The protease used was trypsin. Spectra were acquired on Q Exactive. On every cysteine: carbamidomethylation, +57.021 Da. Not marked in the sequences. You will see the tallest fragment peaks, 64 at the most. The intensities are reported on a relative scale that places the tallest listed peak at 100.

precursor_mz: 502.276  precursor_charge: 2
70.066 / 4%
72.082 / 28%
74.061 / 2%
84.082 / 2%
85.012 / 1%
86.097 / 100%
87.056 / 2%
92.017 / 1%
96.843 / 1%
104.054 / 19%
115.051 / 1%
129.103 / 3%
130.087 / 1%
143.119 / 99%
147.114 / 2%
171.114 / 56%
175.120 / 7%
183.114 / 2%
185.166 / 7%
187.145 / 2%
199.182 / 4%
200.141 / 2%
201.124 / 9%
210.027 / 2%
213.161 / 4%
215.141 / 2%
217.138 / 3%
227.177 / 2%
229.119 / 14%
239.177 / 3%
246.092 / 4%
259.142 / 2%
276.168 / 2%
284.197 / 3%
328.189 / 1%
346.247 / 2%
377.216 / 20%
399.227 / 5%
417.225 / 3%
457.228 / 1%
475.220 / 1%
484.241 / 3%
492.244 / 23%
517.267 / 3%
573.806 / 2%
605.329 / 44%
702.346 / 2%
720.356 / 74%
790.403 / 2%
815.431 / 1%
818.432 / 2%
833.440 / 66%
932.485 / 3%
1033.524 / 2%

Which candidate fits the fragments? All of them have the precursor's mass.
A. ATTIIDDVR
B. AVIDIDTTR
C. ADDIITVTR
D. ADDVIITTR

B: AVIDIDTTR. Tally of matched b and y ions: 1 for A, 11 for B, 2 for C and 3 for D.

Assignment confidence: high, 99%
Explained peaks:
86.10	imm L/I
143.12	a2
720.36	y6
833.44	y7
171.11	b2
605.33	y5
72.08	imm V
492.24	y4
377.22	y3
229.12	int(ID)
201.12	int(ID-CO)
185.17	int(VI-CO)
175.12	y1
399.23	b4
213.16	int(VI)
417.23	y7^2+
284.20	b3
74.06	imm T
276.17	y2
702.35	y6-H2O
259.14	y2-NH3
475.22	y4-NH3
328.19	int(VID)
815.43	y7-H2O
457.23	int(IDID)
Probable second peptide in the scan: GGMILTNDEDLAKK/3 at m/z 502.26, with b2 115.05, y1 147.11, b3 246.09, y3 346.25, y7 818.43, y9 1033.52